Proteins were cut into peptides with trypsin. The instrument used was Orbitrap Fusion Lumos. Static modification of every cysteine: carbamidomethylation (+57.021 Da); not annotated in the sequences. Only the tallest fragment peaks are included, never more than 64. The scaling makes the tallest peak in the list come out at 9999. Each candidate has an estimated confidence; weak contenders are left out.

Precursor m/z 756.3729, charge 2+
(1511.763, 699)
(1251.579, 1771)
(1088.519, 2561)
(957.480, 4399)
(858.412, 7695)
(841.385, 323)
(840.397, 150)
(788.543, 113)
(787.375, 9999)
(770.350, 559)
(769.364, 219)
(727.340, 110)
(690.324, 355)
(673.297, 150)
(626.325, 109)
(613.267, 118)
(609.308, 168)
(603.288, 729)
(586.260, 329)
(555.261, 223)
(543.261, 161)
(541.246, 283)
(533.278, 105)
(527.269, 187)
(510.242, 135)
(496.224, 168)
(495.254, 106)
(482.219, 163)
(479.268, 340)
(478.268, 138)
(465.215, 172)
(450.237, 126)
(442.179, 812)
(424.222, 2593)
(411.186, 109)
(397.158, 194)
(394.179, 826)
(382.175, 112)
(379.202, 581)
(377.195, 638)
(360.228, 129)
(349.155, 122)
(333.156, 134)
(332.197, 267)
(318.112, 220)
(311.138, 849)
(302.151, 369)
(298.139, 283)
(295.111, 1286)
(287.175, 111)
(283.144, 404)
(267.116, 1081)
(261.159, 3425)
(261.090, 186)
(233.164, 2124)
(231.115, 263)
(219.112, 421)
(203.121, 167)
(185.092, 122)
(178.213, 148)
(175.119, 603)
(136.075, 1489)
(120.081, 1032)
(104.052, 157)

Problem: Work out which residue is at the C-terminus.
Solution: Arginine, i.e. R.

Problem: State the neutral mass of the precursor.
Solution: Subtract 1.00728 from the m/z and multiply the result by 2: 1510.731 Da.

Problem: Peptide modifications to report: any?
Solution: No, none.

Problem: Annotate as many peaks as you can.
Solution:
104.052  Imm-M
120.081  Imm-F
136.075  Imm-Y
175.119  y1
185.092  int PS
203.121  int MV-CO
231.115  int MV
233.164  a2
261.159  b2
267.116  int YM-CO
283.144  int FY-CO
295.111  int YM
298.139  int PEA
302.151  int MVA
311.138  int FY
377.195  y3
394.179  int YMV
411.186  int PSPE
424.222  b3
442.179  int FYM
465.215  int YMVA
527.269  a4
541.246  int FYMV
555.261  b4
586.260  y5-NH3
603.288  y5
613.267  int PSPEAM
673.297  y6-NH3
690.324  y6
769.364  y7-H2O
770.350  y7-NH3
787.375  y7
840.397  y8-H2O
841.385  y8-NH3
858.412  y8
957.480  y9
1088.519  y10
1251.579  y11

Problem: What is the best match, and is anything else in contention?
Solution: LFYMVAPSPEAMR
Match probability: 0.99
Other candidates: n/a

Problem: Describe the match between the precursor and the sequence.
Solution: Calculation gives m/z 756.3729, hence an error of 0.0 ppm.